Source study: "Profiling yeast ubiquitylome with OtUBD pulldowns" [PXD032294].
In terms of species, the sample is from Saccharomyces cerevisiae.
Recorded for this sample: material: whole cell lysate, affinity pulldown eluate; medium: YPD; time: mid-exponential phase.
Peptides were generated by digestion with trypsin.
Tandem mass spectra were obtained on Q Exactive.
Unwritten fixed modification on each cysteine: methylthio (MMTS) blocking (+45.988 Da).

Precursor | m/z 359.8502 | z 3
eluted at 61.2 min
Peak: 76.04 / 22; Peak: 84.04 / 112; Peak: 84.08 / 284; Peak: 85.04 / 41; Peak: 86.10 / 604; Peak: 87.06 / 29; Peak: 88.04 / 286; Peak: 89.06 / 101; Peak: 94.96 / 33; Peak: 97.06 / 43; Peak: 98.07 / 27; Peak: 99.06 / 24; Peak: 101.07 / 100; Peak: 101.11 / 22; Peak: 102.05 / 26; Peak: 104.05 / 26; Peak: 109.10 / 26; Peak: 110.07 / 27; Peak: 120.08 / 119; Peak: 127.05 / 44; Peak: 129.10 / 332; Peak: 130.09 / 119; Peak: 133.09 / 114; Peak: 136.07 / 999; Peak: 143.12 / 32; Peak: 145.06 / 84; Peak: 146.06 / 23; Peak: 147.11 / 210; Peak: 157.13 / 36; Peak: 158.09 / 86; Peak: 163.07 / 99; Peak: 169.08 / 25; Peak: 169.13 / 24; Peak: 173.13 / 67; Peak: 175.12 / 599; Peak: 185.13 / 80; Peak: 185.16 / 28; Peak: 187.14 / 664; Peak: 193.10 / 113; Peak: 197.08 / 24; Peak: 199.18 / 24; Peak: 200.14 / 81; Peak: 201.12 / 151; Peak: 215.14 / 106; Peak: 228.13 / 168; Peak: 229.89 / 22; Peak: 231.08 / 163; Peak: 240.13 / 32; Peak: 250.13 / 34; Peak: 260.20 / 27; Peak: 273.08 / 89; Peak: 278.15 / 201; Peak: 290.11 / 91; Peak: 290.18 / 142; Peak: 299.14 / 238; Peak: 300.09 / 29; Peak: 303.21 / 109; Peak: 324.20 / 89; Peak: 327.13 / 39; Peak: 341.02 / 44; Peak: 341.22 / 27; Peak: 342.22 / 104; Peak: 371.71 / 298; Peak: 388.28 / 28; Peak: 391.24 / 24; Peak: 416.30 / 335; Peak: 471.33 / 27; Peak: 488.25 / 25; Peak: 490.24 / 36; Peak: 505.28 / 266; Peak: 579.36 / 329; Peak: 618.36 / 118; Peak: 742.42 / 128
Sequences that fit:
1) DGYYYLKR | 99%
Modified residues: none
Molecular formula: C51H72N12O14
Calculated monoisotopic mass: 1076.5291 Da
Intensity explained: 50%
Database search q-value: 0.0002
Source protein: Vitamin H transporter (VHT1, P53241)
Protein positions: 584-591
Species: Saccharomyces cerevisiae
Interpreted peaks: 84.08 K-NH3 immonium | 86.10 L/I immonium | 88.04 a1+ | 101.11 K immonium | 136.07 Y immonium | 145.06 a2+ | 158.09 y1-NH3+ | 175.12 y1+ | 200.14 y3-NH3++ | 290.18 y4++ | 299.14 int(YY-CO) | 303.21 y2+ | 327.13 int(YY) | 371.71 y5++ | 416.30 y3+ | 579.36 y4+ | 742.42 y5+